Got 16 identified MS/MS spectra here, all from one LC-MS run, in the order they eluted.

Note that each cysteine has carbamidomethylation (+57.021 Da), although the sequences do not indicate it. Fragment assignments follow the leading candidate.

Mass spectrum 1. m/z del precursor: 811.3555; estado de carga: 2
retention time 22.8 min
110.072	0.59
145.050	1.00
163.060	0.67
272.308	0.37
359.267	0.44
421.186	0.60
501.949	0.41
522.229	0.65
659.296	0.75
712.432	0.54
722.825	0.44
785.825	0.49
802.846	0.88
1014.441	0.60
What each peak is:
  421.186 y3
  522.229 y4
  659.296 y5
  1014.441 y8
  802.846 prec-NH3²⁺
  110.072 H immonium
What it could be:
* QNNNHFAHHTCNK (confidence 0.90)
Explained intensity: 48% | Bond coverage: 4 of 12 | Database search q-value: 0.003

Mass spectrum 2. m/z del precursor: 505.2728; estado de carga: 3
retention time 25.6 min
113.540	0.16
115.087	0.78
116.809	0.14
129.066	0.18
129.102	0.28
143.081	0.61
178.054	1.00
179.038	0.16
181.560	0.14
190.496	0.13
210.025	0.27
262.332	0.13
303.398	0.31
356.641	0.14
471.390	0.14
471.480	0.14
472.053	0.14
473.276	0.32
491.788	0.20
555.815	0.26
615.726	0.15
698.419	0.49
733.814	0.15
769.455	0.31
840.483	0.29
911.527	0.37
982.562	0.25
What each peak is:
  473.276 y5
  698.419 y7
  769.455 y8
  840.483 y9
  911.527 y10
  982.562 y11
  491.788 y11²⁺
  555.815 y13²⁺
  143.081 b2
  129.102 y1-H2O
  115.087 a2
  129.066 internal GA
What it could be:
* AASSSGAAAAAPKPASAK (confidence 0.90)
Explained intensity: 57% | Bond coverage: 8 of 17 | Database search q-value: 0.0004

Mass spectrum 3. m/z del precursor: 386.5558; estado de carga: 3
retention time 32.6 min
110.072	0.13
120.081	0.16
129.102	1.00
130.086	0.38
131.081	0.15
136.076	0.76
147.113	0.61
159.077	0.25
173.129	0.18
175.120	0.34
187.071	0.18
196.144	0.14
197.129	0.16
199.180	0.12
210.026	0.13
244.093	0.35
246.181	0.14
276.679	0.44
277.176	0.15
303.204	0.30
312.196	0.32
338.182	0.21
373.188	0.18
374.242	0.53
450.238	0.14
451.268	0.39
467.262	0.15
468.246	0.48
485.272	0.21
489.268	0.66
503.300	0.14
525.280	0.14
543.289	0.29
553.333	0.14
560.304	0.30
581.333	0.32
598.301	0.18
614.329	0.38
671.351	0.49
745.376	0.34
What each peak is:
  147.113 y1
  246.181 y2
  303.204 y3
  374.242 y4
  489.268 y5
  560.304 y6
  485.272 b4
  129.102 y1-H2O
  130.086 y1-NH3
  467.262 b4-H2O
  468.246 b4-NH3
  581.333 b5-NH3
  244.093 internal DAG
What it could be:
* QIKDIADAGVK (confidence 0.99)
Explained intensity: 45% | Bond coverage: 7 of 10 | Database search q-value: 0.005

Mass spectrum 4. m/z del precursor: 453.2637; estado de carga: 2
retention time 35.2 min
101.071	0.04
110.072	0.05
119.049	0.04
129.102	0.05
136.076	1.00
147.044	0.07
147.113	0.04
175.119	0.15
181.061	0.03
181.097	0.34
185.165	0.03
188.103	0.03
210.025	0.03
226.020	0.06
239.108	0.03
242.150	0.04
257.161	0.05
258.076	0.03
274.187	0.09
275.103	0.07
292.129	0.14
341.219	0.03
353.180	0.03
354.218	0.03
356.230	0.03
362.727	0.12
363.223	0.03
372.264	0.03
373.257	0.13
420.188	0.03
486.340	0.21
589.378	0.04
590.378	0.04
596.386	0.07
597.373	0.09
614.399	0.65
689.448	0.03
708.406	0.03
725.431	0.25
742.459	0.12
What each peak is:
  175.119 y1
  274.187 y2
  373.257 y3
  486.340 y4
  614.399 y5
  742.459 y6
  292.129 b2
  420.188 b3
  257.161 y2-NH3
  356.230 y3-NH3
  597.373 y5-NH3
  725.431 y6-NH3
  363.223 y6-NH3²⁺
  275.103 b2-NH3
  242.150 internal QL
  341.219 internal QLV
  101.071 Q immonium
  136.076 Y immonium
What it could be:
* YQQLVVR (confidence 0.99)
Explained intensity: 72% | Bond coverage: 6 of 6 | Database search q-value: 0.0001

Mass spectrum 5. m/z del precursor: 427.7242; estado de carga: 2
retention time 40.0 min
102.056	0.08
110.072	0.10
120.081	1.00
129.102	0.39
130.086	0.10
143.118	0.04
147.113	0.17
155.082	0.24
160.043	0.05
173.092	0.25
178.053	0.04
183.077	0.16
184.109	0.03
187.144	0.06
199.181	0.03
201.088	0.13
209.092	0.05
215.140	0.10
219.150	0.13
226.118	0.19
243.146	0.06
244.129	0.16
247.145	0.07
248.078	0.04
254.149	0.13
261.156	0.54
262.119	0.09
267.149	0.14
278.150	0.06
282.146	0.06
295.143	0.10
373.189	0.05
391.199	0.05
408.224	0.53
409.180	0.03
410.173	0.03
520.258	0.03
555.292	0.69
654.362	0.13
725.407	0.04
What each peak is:
  147.113 y1
  261.156 y2
  408.224 y3
  555.292 y4
  278.150 y4²⁺
  654.362 y5
  201.088 b2
  129.102 y1-H2O
  130.086 y1-NH3
  243.146 y2-H2O
  244.129 y2-NH3
  391.199 y3-NH3
  183.077 b2-H2O
  282.146 b3-H2O
  102.056 a1
  173.092 a2
  219.150 internal VF-CO
  247.145 internal VF
  262.119 internal FN
  267.149 internal FF-CO
  295.143 internal FF
  120.081 F immonium
What it could be:
* EAVFFNK (confidence 0.99)
Explained intensity: 80% | Bond coverage: 5 of 6 | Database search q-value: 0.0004

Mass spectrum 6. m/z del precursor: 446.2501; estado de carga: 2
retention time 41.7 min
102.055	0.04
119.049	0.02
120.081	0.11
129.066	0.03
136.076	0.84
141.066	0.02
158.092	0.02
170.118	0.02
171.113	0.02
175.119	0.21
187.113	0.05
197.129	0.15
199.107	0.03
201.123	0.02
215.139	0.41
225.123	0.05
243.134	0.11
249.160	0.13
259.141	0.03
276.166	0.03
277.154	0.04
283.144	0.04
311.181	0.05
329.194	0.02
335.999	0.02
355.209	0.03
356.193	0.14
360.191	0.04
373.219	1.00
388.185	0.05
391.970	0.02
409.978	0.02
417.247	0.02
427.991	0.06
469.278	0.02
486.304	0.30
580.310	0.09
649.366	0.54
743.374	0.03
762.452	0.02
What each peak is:
  175.119 y1
  276.166 y2
  373.219 y3
  486.304 y4
  649.366 y5
  762.452 y6
  243.134 b2
  158.092 y1-NH3
  259.141 y2-NH3
  355.209 y3-H2O
  356.193 y3-NH3
  469.278 y4-NH3
  225.123 b2-H2O
  388.185 b3-H2O
  102.055 a1
  215.139 a2
  171.113 internal PT-CO
  199.107 internal PT
  249.160 internal LY-CO
  277.154 internal LY
  136.076 Y immonium
What it could be:
* ELYLPTR (confidence 0.99)
Explained intensity: 83% | Bond coverage: 6 of 6 | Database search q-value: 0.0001

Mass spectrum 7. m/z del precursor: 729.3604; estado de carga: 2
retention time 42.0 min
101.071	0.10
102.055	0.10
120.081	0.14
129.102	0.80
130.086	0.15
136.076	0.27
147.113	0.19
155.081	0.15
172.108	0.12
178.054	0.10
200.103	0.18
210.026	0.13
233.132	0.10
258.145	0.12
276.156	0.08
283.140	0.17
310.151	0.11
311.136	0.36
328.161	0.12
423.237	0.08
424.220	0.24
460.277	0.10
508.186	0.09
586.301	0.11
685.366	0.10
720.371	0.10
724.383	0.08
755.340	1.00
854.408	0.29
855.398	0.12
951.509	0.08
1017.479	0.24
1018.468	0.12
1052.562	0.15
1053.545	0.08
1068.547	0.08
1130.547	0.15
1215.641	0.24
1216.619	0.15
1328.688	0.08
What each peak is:
  147.113 y1
  755.340 y6
  854.408 y7
  1017.479 y8
  1130.547 y9
  200.103 b2
  328.161 b4
  129.102 y1-H2O
  130.086 y1-NH3
  310.151 b4-H2O
  311.136 b4-NH3
  423.237 b5-H2O
  424.220 b5-NH3
  586.301 b6-H2O
  685.366 b7-H2O
  101.071 a1
  172.108 a2
  508.186 internal PSCY
  136.076 Y immonium
What it could be:
* QAGALYVPSCYTK (confidence 0.99)
Explained intensity: 65% | Bond coverage: 6 of 12 | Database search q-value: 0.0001

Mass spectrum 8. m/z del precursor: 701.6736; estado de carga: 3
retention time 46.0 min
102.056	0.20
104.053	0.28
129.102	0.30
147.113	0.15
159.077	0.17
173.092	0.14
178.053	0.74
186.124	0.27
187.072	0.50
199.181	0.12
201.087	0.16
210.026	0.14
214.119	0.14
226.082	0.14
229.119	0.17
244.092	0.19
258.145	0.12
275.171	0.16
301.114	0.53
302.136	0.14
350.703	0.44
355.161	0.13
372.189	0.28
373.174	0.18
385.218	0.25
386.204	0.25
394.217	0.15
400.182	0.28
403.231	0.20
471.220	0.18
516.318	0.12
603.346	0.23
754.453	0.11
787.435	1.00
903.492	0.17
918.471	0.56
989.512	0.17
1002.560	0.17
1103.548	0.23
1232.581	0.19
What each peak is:
  147.113 y1
  275.171 y2
  403.231 y3
  516.318 y4
  603.346 y5
  350.703 y6²⁺
  787.435 y7
  394.217 y7²⁺
  918.471 y8
  989.512 y9
  1103.548 y10
  1232.581 y11
  187.072 b2
  301.114 b3
  400.182 b4
  471.220 b5
  129.102 y1-H2O
  258.145 y2-NH3
  386.204 y3-NH3
  385.218 y7-H2O²⁺
  159.077 a2
  372.189 a4
  173.092 internal AT
  186.124 internal NV-CO
  201.087 internal AE
  214.119 internal NV
  226.082 internal EN-H2O
  229.119 internal EV
  244.092 internal EN
  302.136 internal TAE
  373.174 internal ATAE
  102.056 E immonium
  104.053 M immonium
What it could be:
* GENVATAEVENAMSPSLQQK (confidence 0.99)
Explained intensity: 84% | Bond coverage: 15 of 19 | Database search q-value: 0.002

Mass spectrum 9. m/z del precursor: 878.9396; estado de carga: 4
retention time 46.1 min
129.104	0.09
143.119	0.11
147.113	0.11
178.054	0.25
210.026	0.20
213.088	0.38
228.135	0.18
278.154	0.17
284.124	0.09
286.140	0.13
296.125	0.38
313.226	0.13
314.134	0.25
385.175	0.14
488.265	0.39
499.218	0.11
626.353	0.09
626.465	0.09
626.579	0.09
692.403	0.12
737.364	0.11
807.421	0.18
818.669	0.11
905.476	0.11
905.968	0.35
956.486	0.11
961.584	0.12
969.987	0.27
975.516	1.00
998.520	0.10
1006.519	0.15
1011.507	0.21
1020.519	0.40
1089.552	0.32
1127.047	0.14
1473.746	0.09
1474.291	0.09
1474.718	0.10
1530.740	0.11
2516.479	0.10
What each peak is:
  147.113 y1
  278.154 y2
  692.403 y6
  807.421 y7
  975.516 y9
  488.265 y9²⁺
  1089.552 y10
  1473.746 y14
  737.364 y14²⁺
  228.135 b3
  626.353 b7
  905.476 b18²⁺
  969.987 b19²⁺
  1020.519 b20²⁺
  129.104 y1-H2O
  961.584 b10-H2O
  1011.507 b20-H2O²⁺
  143.119 a2
  213.088 internal PD
  284.124 internal PAD
  286.140 internal GLD
  296.125 internal TPD-H2O
  314.134 internal TPD
  385.175 internal PDTA
  499.218 internal PDTAN
What it could be:
* VAGLGLDKKPLNQSADSDETPDTANPADTSLLMK (confidence 0.90)
Explained intensity: 72% | Bond coverage: 11 of 33 | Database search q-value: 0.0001

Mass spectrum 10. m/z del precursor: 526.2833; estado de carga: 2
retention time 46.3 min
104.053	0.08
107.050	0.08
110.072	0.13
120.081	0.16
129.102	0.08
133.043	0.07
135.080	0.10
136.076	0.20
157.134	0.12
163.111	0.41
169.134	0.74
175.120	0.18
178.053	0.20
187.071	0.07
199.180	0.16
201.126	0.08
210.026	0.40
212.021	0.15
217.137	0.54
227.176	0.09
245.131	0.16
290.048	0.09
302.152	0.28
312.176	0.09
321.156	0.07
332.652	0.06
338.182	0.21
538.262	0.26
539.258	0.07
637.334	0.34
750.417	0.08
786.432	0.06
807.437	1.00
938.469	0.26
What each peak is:
  175.120 y1
  338.182 y2
  538.262 y4
  637.334 y5
  750.417 y6
  807.437 y7
  938.469 y8
  245.131 b2
  302.152 b3
  321.156 y2-NH3
  217.137 a2
  104.053 M immonium
  136.076 Y immonium
What it could be:
* LMGLVAEYR (confidence 0.99)
Explained intensity: 52% | Bond coverage: 7 of 8 | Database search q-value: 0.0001

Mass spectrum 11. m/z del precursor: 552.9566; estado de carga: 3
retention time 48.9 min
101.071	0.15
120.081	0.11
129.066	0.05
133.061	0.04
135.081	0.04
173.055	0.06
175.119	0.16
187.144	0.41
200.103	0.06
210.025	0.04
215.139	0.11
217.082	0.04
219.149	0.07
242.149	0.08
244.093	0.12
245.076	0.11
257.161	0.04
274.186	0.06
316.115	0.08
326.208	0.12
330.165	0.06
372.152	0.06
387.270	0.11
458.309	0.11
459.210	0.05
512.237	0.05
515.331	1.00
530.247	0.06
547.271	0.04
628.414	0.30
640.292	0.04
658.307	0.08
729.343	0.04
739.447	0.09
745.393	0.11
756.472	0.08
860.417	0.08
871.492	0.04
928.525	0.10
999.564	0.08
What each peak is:
  175.119 y1
  274.186 y2
  387.270 y3
  458.309 y4
  515.331 y5
  628.414 y6
  756.472 y7
  871.492 y8
  928.525 y9
  999.564 y10
  215.139 b2
  330.165 b3
  459.210 b4
  530.247 b5
  658.307 b6
  729.343 b7
  257.161 y2-NH3
  739.447 y7-NH3
  512.237 b5-H2O
  640.292 b6-H2O
  187.144 a2
  129.066 internal AG
  173.055 internal GD
  200.103 internal AQ
  217.082 internal DE-CO
  242.149 internal QL
  244.093 internal DQ
  245.076 internal DE
  316.115 internal DEA
  372.152 internal QAGD
  101.071 Q immonium
What it could be:
* TLDEAQAGDQLGALVR (confidence 0.99)
Explained intensity: 86% | Bond coverage: 14 of 15 | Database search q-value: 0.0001

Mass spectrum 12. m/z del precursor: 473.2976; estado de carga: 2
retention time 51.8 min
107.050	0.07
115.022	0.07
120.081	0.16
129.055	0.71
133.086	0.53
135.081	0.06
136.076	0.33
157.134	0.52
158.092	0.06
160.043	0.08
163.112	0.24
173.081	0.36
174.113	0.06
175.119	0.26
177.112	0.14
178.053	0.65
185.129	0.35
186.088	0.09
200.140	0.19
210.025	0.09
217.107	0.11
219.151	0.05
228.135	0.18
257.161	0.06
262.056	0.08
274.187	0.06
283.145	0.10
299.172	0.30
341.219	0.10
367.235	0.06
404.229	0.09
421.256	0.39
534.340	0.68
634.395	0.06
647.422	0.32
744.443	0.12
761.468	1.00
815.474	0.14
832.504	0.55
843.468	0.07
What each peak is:
  175.119 y1
  274.187 y2
  421.256 y3
  534.340 y4
  647.422 y5
  761.468 y6
  832.504 y7
  185.129 b2
  299.172 b3
  158.092 y1-NH3
  257.161 y2-NH3
  404.229 y3-NH3
  744.443 y6-NH3
  815.474 y7-NH3
  157.134 a2
  186.088 internal AN
  200.140 internal NL-CO
  228.135 internal NL
  341.219 internal NLL
  120.081 F immonium
What it could be:
* LANLLFVR (confidence 0.99)
Explained intensity: 59% | Bond coverage: 7 of 7 | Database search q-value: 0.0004

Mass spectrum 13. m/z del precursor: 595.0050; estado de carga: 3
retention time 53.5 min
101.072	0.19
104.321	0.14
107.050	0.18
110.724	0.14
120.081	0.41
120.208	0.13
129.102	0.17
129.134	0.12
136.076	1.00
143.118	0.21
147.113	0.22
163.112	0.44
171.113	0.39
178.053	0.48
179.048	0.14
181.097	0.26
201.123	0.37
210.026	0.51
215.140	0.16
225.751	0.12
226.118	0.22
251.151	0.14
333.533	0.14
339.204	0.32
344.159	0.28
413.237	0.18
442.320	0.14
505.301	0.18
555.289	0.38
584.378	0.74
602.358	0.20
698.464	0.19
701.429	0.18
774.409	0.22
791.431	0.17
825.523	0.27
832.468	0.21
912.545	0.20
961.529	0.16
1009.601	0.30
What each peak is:
  147.113 y1
  584.378 y5
  825.523 y7
  912.545 y8
  1009.601 y9
  505.301 y9²⁺
  171.113 b2
  413.237 b4
  774.409 b7
  129.102 y1-H2O
  143.118 a2
  339.204 internal QLP
  101.072 Q immonium
  136.076 Y immonium
What it could be:
* VALEPTYPSQLPQLVK (confidence 0.90)
Explained intensity: 43% | Bond coverage: 7 of 15 | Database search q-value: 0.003

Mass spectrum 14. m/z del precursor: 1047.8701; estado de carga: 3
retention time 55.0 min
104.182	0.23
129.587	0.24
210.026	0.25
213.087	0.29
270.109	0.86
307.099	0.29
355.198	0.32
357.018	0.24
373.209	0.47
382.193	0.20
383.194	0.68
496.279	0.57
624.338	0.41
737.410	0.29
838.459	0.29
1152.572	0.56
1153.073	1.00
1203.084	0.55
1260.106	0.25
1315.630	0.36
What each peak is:
  373.209 y3
  1152.572 y21²⁺
  1203.084 y22²⁺
  213.087 b2
  270.109 b3
  383.194 b4
  496.279 b5
  624.338 b6
  737.410 b7
  838.459 b8
  355.198 y3-H2O
  1153.073 y21²⁺ M+1
What it could be:
* DPGLIQLTPGVQLESSKDDLGQVYNTPEK (confidence 0.90)
Explained intensity: 75% | Bond coverage: 8 of 28 | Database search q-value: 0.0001

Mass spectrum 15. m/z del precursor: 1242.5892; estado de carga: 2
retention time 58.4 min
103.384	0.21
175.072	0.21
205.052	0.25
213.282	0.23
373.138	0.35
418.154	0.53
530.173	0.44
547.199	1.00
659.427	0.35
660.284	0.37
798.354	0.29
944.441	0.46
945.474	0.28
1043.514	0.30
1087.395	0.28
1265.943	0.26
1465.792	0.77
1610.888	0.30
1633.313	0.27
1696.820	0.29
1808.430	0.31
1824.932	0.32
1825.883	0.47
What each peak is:
  944.441 y8
  1043.514 y9
  1465.792 y13
  1824.932 y16
  175.072 b2
  418.154 b4
  547.199 b5
  660.284 b6
  530.173 b5-NH3
  373.138 internal DQE
  659.427 internal PLLVVH
What it could be:
* SSDQEIEDDPLLVVHPNYVVDT (confidence 0.90)
Explained intensity: 60% | Bond coverage: 7 of 21 | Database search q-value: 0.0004

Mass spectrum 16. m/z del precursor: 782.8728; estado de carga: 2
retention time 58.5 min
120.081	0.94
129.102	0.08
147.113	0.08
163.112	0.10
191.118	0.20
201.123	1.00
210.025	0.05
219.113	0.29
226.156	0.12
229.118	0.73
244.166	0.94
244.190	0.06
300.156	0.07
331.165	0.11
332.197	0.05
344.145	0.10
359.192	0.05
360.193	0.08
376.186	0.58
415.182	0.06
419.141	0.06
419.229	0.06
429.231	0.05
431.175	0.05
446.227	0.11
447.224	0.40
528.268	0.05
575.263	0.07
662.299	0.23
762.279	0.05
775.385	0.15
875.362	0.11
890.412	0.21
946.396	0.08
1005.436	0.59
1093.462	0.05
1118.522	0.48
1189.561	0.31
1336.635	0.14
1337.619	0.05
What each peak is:
  147.113 y1
  244.166 y2
  359.192 y3
  446.227 y4
  575.263 y5
  662.299 y6
  775.385 y7
  890.412 y8
  1005.436 y9
  1118.522 y10
  1189.561 y11
  1336.635 y12
  229.118 b2
  376.186 b3
  447.224 b4
  129.102 y1-H2O
  226.156 y2-H2O
  201.123 a2
  419.229 a4
  191.118 internal FA-CO
  219.113 internal FA
  300.156 internal ALD
  332.197 internal IFA
  344.145 internal LDD
  415.182 internal ALDD
  419.141 internal SESD
  431.175 internal DDLS
  120.081 F immonium
What it could be:
* DIFALDDLSESDPK (confidence 0.99)
Explained intensity: 91% | Bond coverage: 12 of 13 | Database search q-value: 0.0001

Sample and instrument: The protein sample was treated with trypsin for digestion. Precursors were fragmented using HCD; instrument: Q Exactive.